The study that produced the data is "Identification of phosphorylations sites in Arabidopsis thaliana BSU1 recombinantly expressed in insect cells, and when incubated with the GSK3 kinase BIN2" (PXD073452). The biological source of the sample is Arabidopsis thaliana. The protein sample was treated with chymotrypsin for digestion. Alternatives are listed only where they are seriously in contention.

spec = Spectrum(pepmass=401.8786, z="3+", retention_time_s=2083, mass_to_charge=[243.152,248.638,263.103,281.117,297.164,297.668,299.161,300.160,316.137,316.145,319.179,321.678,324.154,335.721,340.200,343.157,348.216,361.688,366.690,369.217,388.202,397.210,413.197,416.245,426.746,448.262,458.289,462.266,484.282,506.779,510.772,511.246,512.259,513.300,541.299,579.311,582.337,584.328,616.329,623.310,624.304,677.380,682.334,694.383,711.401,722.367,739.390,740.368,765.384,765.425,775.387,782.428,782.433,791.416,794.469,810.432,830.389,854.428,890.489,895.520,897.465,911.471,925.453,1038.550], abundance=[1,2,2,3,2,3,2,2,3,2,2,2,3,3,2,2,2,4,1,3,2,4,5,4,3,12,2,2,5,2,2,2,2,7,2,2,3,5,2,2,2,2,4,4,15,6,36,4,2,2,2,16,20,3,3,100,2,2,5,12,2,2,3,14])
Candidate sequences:
#1 KRMPPEAIDF | 0.99
Precursor error: +1.8 ppm; Intensity explained: 55%; Backbone bonds with an ion: 6 of 9; Measured neutral mass: 1202.614 Da; Order not fixed by the main ion series: K1-M3, P5-E6
Peak annotations: [(248.638, "b4-NH3++"), (263.103, "y2-H2O+"), (281.117, "y2+"), (297.164, "b5-NH3++"), (300.160, "int AID"), (361.688, "b6-NH3++"), (397.210, "b7-NH3++"), (416.245, "b3+"), (462.266, "b8++"), (510.772, "b9-H2O++"), (513.300, "b4+"), (623.310, "int PPEAID"), (711.401, "a6+"), (722.367, "b6-NH3+"), (739.390, "b6+"), (810.432, "b7+"), (1038.550, "b9+")]